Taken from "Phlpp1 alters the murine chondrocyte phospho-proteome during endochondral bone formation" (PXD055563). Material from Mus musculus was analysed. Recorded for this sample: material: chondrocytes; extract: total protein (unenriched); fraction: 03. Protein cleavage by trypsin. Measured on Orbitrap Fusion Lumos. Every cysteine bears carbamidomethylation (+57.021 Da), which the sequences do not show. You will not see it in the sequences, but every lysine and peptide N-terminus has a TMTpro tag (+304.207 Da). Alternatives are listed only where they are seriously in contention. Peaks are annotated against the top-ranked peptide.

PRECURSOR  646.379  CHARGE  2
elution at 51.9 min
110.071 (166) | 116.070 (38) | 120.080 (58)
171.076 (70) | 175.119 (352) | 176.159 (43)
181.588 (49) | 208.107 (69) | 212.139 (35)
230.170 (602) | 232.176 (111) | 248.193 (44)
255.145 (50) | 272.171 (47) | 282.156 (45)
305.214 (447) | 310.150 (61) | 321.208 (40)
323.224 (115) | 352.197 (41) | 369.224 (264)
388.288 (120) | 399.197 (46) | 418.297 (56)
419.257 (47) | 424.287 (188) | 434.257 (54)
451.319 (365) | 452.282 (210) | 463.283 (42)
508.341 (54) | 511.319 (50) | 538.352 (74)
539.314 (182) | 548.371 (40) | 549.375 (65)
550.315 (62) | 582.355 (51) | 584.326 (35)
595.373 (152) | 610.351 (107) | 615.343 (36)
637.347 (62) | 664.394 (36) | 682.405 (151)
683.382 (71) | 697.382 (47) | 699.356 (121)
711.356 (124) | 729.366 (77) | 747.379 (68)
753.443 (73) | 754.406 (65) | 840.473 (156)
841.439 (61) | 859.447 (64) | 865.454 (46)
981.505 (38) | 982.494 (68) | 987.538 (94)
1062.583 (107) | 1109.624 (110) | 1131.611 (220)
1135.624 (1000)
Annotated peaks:
* 451.319 = y1+ +K
* 538.352 = y2+ +S
* 595.373 = y3+ +G
* 682.405 = y4+ +S
* 753.443 = y5+ +A
* 840.473 = y6+ +S
* 452.282 = b1+ +F
* 539.314 = b2+ +S
* 610.351 = b3+ +A
* 697.382 = b4+ +S
* 754.406 = b5+ +G
* 841.439 = b6+ +S
* 664.394 = y4-H2O+
* 424.287 = a1+
* 511.319 = a2+
* 582.355 = a3+
* 120.080 = imm. F
* 305.214 = tag ion
Peptide matches:
1) FSASGSK [confident, 99%]
Formula: C45[13C]14H96N10[15N]4O17; Calculated monoisotopic mass: 1290.7429 Da; Protein: AHNAK nucleoprotein (Ahnak, E9Q616); Location: 445-451; Species: Mus musculus; Observed mass: 1290.743 Da